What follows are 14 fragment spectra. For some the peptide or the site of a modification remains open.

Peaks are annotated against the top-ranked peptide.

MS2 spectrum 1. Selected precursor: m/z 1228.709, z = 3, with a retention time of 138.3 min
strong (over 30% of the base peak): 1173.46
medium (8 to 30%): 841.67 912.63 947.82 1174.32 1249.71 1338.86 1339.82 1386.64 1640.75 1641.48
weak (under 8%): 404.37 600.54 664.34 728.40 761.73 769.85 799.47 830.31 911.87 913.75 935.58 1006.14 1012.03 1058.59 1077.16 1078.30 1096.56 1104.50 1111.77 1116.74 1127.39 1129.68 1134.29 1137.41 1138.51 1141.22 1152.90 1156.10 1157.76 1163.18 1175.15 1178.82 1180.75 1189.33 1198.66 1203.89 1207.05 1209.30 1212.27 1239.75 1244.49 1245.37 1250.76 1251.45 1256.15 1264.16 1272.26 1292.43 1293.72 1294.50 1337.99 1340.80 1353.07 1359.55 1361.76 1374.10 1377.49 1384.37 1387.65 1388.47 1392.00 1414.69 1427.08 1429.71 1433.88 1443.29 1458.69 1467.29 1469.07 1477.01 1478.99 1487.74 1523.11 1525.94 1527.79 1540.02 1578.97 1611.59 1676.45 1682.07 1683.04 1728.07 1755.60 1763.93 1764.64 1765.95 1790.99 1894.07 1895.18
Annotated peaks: {"404.37": "b1", "728.40": "b4", "799.47": "b5", "841.67": "y13++", "912.63": "b6", "913.75": "b6 isotope", "935.58": "b15-H2O++", "947.82": "y15++", "1012.03": "y16++", "1173.46": "y19++", "1209.30": "b17-H2O++", "1239.75": "b9", "1249.71": "y12", "1250.76": "y12 isotope", "1338.86": "b10", "1339.82": "b10 isotope", "1386.64": "y23++", "1443.29": "y24++", "1478.99": "y25++", "1640.75": "y28++", "1682.07": "y13", "1683.04": "y13 isotope", "1755.60": "b28++", "1790.99": "b14", "1894.07": "y15"}
Top candidate: [+304.2071]-VPVQALPMVVPPQ[+0.9840]EPDK[+304.2071]PPANVATTLPIR (good, 85%)

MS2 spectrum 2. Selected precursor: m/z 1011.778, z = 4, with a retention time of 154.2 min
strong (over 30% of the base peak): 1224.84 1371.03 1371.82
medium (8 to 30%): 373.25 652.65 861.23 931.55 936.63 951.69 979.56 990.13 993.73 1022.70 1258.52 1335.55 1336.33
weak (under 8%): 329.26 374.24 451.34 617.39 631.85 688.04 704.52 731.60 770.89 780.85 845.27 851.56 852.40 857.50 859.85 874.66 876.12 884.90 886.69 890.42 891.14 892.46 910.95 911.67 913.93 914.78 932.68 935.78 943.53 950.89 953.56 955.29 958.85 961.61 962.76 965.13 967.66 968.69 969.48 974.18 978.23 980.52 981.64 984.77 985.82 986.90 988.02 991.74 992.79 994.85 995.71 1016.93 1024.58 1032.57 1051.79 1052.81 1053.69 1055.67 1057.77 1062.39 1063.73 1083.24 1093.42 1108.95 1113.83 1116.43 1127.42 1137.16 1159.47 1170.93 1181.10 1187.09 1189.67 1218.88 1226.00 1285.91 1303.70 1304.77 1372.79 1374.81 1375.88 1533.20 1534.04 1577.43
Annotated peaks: {"373.25": "y3", "374.24": "y3 isotope", "617.39": "y5", "652.65": "y12++", "704.52": "y6", "892.46": "y8", "913.93": "y17++", "979.56": "y9", "980.52": "y9 isotope", "1303.70": "y12", "1304.77": "y12 isotope", "1335.55": "b22++", "1371.03": "b23++", "1374.81": "y13"}
Top candidate: [+304.2071]-EATDELDALLASLTENLIDHTVAPQVSSTSMITPR with an M+1 precursor (fair, 80%)

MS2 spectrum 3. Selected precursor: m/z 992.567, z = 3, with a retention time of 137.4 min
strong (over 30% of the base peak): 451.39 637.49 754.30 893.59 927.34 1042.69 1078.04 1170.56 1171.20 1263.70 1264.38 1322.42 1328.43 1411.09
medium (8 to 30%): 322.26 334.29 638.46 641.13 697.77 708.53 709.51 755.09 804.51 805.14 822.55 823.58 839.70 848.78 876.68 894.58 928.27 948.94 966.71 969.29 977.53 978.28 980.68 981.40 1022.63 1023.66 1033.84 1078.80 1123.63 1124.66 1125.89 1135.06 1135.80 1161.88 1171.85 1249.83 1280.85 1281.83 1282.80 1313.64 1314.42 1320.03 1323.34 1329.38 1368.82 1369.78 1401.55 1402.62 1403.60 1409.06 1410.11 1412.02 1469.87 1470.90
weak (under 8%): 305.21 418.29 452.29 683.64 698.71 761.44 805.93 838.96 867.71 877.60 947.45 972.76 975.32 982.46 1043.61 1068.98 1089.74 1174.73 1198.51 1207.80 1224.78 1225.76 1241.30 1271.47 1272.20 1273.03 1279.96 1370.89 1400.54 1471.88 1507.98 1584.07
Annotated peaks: {"451.39": "y1", "637.49": "y3", "638.46": "y3 isotope", "641.13": "y9++", "754.30": "y11++", "822.55": "y5-NH3", "823.58": "y5-NH3 isotope", "839.70": "y5 or b13-H2O++", "848.78": "b13++", "977.53": "b15++", "1033.84": "b16++", "1068.98": "b17++", "1170.56": "b19++", "1280.85": "y9", "1469.87": "b11"}
Top candidate: [+304.2071]-FTFAATRPSSVLIEQLAVCVSK[+304.2071] (speculative, 35%)

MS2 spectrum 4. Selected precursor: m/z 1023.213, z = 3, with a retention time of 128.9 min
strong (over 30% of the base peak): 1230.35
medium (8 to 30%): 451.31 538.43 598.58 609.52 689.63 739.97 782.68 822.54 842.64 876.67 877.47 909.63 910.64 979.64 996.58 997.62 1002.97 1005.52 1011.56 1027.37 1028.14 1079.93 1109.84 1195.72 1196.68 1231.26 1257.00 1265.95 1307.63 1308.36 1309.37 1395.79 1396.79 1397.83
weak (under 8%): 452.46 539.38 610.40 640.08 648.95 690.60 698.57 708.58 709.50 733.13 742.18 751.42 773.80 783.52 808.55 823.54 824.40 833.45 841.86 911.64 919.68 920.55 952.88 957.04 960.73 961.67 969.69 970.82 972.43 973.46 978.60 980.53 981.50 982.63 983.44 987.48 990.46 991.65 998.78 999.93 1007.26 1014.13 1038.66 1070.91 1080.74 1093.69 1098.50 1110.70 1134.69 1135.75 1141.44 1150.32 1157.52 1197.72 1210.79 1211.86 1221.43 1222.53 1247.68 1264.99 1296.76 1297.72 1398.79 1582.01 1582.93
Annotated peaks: {"451.31": "y1", "452.46": "y1 isotope", "538.43": "y2", "539.38": "y2 isotope", "598.58": "b9++", "609.52": "y3", "610.40": "y3 isotope", "708.58": "y4", "709.50": "y4 isotope", "782.68": "b13-H2O++", "808.55": "b5", "822.54": "y5", "823.54": "y5 isotope", "876.67": "b15-H2O++", "909.63": "y6", "978.60": "y7-H2O", "979.64": "b17++ or y7-NH3", "982.63": "b7", "996.58": "y7", "1079.93": "b19++", "1109.84": "y8", "1110.70": "y8 isotope", "1195.72": "b9", "1210.79": "y9", "1211.86": "y9 isotope", "1296.76": "b10", "1297.72": "y10", "1395.79": "b11", "1396.79": "b11 isotope", "1582.01": "b13", "1582.93": "b13 isotope"}
Top candidate: [+304.2071]-MSGDLSSNVTVSVTSSTISSNVASK[+304.2071] with an M+1 precursor (fair, 65%); else [+304.2071]-MSGDLSSN[+0.9840]VTVSVTSSTISSNVASK[+304.2071] (speculative, 15%)

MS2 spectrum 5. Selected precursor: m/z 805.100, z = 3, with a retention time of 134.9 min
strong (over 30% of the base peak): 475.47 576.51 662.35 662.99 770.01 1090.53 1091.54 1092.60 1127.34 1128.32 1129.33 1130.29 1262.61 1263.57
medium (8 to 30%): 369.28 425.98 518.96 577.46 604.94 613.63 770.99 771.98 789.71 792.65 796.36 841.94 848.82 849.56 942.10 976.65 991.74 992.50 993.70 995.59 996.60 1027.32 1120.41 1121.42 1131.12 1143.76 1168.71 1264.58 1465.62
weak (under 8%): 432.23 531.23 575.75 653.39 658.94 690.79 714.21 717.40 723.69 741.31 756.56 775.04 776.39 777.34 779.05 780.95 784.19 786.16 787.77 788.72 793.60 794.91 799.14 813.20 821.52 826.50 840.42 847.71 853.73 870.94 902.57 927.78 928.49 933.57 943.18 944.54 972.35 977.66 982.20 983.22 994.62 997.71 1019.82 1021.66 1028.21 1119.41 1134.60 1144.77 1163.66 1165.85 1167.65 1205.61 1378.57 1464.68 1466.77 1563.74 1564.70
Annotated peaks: {"369.28": "b1++", "425.98": "b2++", "432.23": "y3", "475.47": "b3++", "518.96": "b4++", "531.23": "y4", "576.51": "b5++", "604.94": "b6++", "662.35": "b7++", "717.40": "y5", "756.56": "b9++", "848.82": "b11++", "902.57": "y7", "942.10": "b12++", "991.74": "b13++", "1027.32": "b14++", "1090.53": "y9", "1091.54": "y9 isotope", "1120.41": "b15++", "1205.61": "y10", "1262.61": "y11", "1263.57": "y11 isotope", "1464.68": "y13", "1563.74": "y14", "1564.70": "y14 isotope"}
Top candidate: [+304.2071]-K[+304.2071]IVSDGN[+0.9840]GMNAWVAWR (firm, 99%)

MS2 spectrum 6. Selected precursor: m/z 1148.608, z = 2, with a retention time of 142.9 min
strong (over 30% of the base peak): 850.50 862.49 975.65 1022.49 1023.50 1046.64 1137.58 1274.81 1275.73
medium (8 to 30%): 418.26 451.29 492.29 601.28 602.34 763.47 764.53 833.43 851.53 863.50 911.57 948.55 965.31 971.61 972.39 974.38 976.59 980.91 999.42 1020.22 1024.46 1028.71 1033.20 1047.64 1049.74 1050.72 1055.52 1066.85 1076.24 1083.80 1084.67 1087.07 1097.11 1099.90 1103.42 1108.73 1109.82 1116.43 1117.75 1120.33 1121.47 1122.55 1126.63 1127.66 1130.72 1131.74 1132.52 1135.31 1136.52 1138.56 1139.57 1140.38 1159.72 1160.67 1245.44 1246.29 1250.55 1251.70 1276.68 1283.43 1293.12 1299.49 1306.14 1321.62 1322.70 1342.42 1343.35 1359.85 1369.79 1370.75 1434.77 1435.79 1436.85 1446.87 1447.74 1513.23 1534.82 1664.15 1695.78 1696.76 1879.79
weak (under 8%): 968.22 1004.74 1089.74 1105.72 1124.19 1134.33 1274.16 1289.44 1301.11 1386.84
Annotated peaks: {"418.26": "b1 or y3-NH3", "492.29": "y4", "763.47": "b4", "764.53": "b4 isotope", "833.43": "y7-NH3", "850.50": "y7", "851.53": "y7 isotope", "862.49": "b5", "863.50": "b5 isotope", "975.65": "b6", "976.59": "b6 isotope", "1022.49": "y9", "1023.50": "y9 isotope", "1028.71": "b7-H2O", "1046.64": "b7", "1047.64": "b7 isotope", "1137.58": "y10", "1138.56": "y10 isotope", "1159.72": "b8", "1160.67": "b8 isotope", "1250.55": "y11", "1251.70": "y11 isotope", "1274.81": "b9", "1275.73": "b9 isotope", "1321.62": "y12", "1322.70": "y12 isotope", "1434.77": "y13", "1435.79": "y13 isotope", "1446.87": "b11", "1447.74": "b11 isotope"}
Top candidate: [+304.2071]-LSEEVLALN[+0.9840]GDQTEGIFR (firm, 99%)

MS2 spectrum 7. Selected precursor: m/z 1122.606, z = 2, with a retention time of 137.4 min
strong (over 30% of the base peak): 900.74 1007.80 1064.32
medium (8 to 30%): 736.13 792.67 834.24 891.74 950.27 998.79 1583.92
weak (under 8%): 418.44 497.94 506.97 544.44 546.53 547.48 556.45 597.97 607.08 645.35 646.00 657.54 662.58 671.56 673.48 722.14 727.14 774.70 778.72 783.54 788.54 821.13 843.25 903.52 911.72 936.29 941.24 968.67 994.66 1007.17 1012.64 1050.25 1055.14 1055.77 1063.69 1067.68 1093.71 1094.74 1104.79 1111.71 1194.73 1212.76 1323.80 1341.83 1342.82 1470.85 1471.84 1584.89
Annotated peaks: {"418.44": "b1", "671.56": "b9++", "736.13": "y13++ or b10++", "792.67": "b11++", "834.24": "b12-H2O++", "843.25": "b12++", "891.74": "b13-H2O++", "900.74": "b13++", "911.72": "b5", "950.27": "b14++", "994.66": "b6-H2O", "998.79": "b15-H2O++", "1007.80": "b15++", "1012.64": "b6", "1064.32": "b16++", "1093.71": "b7-H2O", "1111.71": "b7", "1194.73": "b8-H2O", "1212.76": "b8", "1323.80": "b9-H2O", "1341.83": "b9", "1342.82": "b9 isotope", "1583.92": "b11", "1584.89": "b11 isotope"}
Top candidate: [+304.2071]-LQVEHTVTEEITDVDLV (firm, 99%)

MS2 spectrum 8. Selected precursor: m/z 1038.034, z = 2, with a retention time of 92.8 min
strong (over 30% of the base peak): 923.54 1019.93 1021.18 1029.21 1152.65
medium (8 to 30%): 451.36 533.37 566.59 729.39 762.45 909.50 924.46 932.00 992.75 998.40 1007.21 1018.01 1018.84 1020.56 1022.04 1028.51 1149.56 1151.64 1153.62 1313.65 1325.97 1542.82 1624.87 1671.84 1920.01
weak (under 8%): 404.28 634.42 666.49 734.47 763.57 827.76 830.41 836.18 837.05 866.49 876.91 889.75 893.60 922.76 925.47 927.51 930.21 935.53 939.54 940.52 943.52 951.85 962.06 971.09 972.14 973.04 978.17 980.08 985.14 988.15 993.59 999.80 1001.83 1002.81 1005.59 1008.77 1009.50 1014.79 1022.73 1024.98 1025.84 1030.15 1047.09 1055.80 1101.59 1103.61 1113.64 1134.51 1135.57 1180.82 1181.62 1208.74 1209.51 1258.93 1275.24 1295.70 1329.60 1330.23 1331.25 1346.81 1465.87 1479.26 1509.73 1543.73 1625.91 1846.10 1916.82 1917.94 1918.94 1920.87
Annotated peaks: {"404.28": "b1", "451.36": "y1", "533.37": "b2", "634.42": "b3", "729.39": "y3", "734.47": "a4", "762.45": "b4", "763.57": "b4 isotope", "866.49": "y4", "909.50": "b5", "923.54": "y5", "924.46": "y5 isotope", "1020.56": "b6-NH3 or y6-H2O", "1029.21": "precursor-H2O++", "1135.57": "b7-NH3", "1149.56": "y7-NH3", "1152.65": "b7", "1153.62": "b7 isotope", "1181.62": "a8", "1209.51": "b8", "1295.70": "y8-H2O", "1313.65": "y8", "1329.60": "b9-NH3", "1346.81": "b9", "1509.73": "b10", "1542.82": "y10", "1543.73": "y10 isotope", "1624.87": "b11", "1625.91": "b11 isotope", "1671.84": "y11"}
Top candidate: [+304.2071]-VETQFQN[+0.9840]GHYDK[+304.2071] (firm, 99%)

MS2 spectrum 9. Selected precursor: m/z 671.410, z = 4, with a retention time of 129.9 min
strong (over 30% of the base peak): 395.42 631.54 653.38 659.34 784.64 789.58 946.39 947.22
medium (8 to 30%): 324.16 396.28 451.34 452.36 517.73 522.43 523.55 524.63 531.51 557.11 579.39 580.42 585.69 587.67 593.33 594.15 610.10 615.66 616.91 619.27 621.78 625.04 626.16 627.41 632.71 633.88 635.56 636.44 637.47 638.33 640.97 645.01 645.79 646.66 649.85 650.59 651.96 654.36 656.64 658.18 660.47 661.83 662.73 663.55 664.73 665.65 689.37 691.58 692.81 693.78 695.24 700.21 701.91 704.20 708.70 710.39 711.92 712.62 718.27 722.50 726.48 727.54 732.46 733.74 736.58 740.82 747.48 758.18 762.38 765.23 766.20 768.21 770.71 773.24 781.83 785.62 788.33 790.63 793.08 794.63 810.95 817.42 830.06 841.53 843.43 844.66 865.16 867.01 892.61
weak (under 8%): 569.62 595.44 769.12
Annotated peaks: {"451.34": "y1", "784.64": "b13++", "817.42": "y13++"}
Top candidate: [+304.2071]-STSPIIGSPPVRAVPIGTPPK[+304.2071] with an M+3 precursor (speculative, 25%); else [+304.2071]-QARRPLFRNVLSATQWK[+304.2071] with an M+3 precursor (speculative, 5%)

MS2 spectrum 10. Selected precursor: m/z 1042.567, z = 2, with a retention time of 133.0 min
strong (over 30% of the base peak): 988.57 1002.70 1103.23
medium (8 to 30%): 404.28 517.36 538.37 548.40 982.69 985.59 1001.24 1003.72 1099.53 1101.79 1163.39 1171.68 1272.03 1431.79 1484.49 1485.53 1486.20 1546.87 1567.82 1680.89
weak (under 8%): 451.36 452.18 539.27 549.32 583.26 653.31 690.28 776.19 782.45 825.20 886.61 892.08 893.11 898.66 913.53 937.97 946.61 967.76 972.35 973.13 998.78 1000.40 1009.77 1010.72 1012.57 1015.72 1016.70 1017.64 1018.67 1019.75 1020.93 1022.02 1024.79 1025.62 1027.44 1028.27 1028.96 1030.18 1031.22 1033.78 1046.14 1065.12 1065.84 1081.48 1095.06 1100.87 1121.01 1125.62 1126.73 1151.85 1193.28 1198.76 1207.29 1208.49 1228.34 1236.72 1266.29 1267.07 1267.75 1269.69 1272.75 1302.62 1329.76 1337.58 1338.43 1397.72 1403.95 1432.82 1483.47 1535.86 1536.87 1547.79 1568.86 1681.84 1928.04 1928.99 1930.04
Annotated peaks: {"404.28": "b1", "451.36": "y1", "517.36": "b2", "538.37": "y2", "539.27": "y2 isotope", "653.31": "y3", "782.45": "y4", "886.61": "b6", "913.53": "y5", "985.59": "b7", "1081.48": "y6-H2O", "1099.53": "y6", "1171.68": "b8", "1198.76": "y7", "1269.69": "y8", "1431.79": "b10", "1432.82": "b10 isotope", "1546.87": "b11", "1547.79": "b11 isotope", "1567.82": "y11", "1568.86": "y11 isotope", "1680.89": "y12", "1681.84": "y12 isotope"}
Top candidate: [+304.2071]-VLPSNAVWMEN[+0.9840]SK[+304.2071] (firm, 99%)

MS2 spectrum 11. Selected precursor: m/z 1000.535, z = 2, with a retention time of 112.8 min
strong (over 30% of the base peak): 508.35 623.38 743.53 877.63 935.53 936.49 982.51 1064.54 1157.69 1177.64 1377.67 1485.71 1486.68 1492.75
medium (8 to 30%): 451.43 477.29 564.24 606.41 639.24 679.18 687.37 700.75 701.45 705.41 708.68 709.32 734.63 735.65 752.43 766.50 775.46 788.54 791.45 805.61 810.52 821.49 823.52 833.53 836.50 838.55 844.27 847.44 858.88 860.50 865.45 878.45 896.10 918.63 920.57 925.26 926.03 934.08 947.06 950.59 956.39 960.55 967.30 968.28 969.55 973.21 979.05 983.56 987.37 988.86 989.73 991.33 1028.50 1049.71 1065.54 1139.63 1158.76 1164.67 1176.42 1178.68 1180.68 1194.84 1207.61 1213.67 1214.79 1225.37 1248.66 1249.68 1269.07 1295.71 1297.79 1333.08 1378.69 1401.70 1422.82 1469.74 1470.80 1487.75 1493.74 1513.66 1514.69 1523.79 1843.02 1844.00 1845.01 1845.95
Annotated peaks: {"451.43": "y1", "477.29": "b2", "508.35": "y2", "606.41": "b3", "623.38": "y3", "687.37": "b4-H2O", "705.41": "b4", "752.43": "y4", "823.52": "y5", "836.50": "b5", "935.53": "b6", "1064.54": "b7", "1065.54": "y7", "1164.67": "y8", "1177.64": "b8", "1178.68": "b8 isotope", "1248.66": "b9", "1249.68": "b9 isotope", "1295.71": "y9", "1377.67": "b10", "1378.69": "b10 isotope", "1492.75": "b11", "1493.74": "b11 isotope", "1523.79": "y11"}
Top candidate: [+304.2071]-GDEVMVELAEN[+0.9840]GK[+304.2071] (firm, 99%)

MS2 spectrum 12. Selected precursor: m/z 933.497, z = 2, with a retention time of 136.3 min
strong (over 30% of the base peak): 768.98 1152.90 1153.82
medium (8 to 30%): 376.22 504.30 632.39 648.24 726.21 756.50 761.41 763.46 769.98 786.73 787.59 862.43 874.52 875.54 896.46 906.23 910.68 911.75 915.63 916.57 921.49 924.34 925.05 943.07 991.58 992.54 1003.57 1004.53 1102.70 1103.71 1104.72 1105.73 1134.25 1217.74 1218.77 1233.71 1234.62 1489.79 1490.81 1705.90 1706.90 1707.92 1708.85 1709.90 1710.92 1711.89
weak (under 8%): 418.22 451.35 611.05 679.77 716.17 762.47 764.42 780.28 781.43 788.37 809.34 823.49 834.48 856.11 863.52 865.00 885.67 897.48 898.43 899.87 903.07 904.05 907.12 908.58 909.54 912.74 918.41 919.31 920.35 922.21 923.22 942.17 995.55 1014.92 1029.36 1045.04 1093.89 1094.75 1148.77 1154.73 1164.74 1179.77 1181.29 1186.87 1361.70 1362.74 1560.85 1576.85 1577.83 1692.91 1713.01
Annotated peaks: {"376.22": "b1", "418.22": "y3", "504.30": "b2", "632.39": "b3", "648.24": "y5", "761.41": "y6", "762.47": "y6 isotope", "763.46": "b4", "764.42": "b4 isotope", "834.48": "a5", "862.43": "b5", "863.52": "b5 isotope", "874.52": "y7", "924.34": "precursor-H2O++", "991.58": "b6", "992.54": "b6 isotope", "1003.57": "y8", "1004.53": "y8 isotope", "1102.70": "y9", "1103.71": "y9 isotope", "1104.72": "b7", "1105.73": "b7 isotope", "1217.74": "b8", "1218.77": "b8 isotope", "1233.71": "y10", "1234.62": "y10 isotope", "1361.70": "y11", "1362.74": "y11 isotope", "1489.79": "y12", "1490.81": "y12 isotope", "1576.85": "b11", "1577.83": "b11 isotope"}
Top candidate: [+304.2071]-AQQMVEILTEENR with an M+1 precursor (firm, 99%)

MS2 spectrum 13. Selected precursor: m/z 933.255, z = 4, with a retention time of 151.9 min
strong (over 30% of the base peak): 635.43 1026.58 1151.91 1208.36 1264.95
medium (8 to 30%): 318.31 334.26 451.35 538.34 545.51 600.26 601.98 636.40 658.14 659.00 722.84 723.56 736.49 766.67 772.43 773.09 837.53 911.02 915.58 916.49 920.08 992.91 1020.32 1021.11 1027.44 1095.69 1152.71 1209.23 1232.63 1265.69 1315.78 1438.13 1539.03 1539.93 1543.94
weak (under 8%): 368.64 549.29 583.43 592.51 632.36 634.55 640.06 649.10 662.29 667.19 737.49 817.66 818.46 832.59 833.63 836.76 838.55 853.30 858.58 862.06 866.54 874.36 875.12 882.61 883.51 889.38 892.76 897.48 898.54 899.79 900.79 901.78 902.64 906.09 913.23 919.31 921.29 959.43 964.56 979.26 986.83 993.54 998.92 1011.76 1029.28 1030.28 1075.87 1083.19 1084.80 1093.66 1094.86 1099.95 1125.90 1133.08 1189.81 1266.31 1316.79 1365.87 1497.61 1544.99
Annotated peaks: {"318.31": "y3++", "451.35": "y1", "538.34": "y2", "545.51": "b7++", "632.36": "b3", "635.43": "y3", "636.40": "y3 isotope", "658.14": "y9++", "736.49": "y4", "737.49": "y4 isotope", "832.59": "b5", "837.53": "y5", "838.55": "y5 isotope", "964.56": "y14++", "1029.28": "y15++", "1093.66": "y16++", "1151.91": "b17++", "1208.36": "b18++", "1264.95": "b19++", "1315.78": "b9", "1316.79": "b9 isotope", "1539.03": "b24-H2O++", "1543.94": "b11", "1544.99": "b11 isotope"}
Top candidate: [+304.2071]-DIVSIQELIEVEEEEEILLNSYTTPSK[+304.2071] with an M+1 precursor (fair, 80%); else [+304.2071]-DIVSIQ[+0.9840]ELIEVEEEEEILLNSYTTPSK[+304.2071] (speculative, 5%)

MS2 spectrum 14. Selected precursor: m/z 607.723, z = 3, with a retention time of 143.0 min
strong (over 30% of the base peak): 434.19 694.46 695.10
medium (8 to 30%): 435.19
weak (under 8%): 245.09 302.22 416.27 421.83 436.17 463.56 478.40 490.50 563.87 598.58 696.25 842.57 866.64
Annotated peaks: {"434.19": "y4", "435.19": "y4 isotope", "478.40": "b6++", "490.50": "y6++", "694.46": "b7++", "842.57": "b5"}
Top candidate: [+304.2071]-LTPLILK[+304.2071]PFGN (good, 85%)

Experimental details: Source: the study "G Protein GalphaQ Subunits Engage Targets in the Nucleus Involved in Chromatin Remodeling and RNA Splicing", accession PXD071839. Sample source (organism): Homo sapiens. Experimental condition: strain: HEK293A; material: cells; extract: streptavidin pulldown of biotinylated proteins; multiplexed conditions: Galphaq(Q209L)-TurboID, Galphaq(wild type)-TurboID, TurboID-CaaX control. Enzyme used for proteolysis: trypsin. Instrument = Orbitrap Fusion; fragmentation = CID. Fragment masses are of low resolution, good to about 0.5 m/z.